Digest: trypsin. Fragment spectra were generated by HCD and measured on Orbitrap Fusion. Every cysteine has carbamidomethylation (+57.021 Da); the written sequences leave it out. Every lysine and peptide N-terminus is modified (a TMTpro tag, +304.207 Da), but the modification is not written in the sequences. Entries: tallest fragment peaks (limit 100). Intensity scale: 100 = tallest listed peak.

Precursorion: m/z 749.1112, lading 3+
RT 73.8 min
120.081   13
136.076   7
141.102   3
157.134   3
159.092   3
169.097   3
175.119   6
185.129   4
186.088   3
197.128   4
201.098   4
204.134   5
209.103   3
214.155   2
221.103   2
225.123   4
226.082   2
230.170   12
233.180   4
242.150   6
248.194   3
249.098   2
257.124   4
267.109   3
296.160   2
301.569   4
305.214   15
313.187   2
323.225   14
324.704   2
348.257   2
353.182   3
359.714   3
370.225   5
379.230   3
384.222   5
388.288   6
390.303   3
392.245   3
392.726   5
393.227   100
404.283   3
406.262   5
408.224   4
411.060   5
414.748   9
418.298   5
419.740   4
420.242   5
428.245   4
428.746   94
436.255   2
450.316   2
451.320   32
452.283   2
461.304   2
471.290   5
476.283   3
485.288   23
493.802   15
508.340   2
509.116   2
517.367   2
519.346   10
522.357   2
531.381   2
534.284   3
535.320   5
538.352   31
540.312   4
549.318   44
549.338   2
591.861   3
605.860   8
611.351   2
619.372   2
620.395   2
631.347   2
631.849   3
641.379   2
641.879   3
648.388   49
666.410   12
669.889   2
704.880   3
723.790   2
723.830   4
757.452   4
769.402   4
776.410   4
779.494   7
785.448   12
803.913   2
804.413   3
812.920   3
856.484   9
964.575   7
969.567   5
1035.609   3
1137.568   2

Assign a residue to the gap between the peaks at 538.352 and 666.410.
gap=128.058; residue=glutamine (Q); residue mass=128.059

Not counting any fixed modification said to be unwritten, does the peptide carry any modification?
No, there is none to report.

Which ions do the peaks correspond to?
{"y1 +K": 451.320, "y2 +S": 538.352, "y3 +Q": 666.410, "y4 +L": 779.494, "y6 +GQ": 964.575, "y7 +A": 1035.609, "b1 +T": 406.262, "b2 +L": 519.346, "b3 +E": 648.388, "b4 +H": 785.448, "b4(2+)": 393.227, "b5 +A": 856.484, "b5(2+)": 428.746, "b6 +L": 969.567, "b6(2+)": 485.288, "b7(2+) +Q": 549.318, "b8(2+) +L": 605.860, "b9(2+) +A": 641.379, "b10(2+) +G": 669.889, "y3-H2O(2+)": 324.704, "b4-H2O(2+)": 384.222, "b5-H2O(2+)": 419.740, "b6-H2O(2+)": 476.283, "b7-H2O(2+)": 540.312, "a3": 620.395, "a4": 757.452, "int AL-CO": 157.134, "int AL": 185.129, "int GQ": 186.088, "int HA": 209.103, "int LQ-CO": 214.155, "int LQ": 242.150, "int EH-H2O": 249.098, "int AGQ": 257.124, "int EH": 267.109, "int ALQ": 313.187, "cleaved tag": 305.214, "b9(2+)+i": 641.879}

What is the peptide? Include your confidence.
TLEHALQLAGQLQSK, 0.99

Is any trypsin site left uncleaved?
There are none.

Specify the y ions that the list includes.
y1, y2, y3, y4, y6 and y7.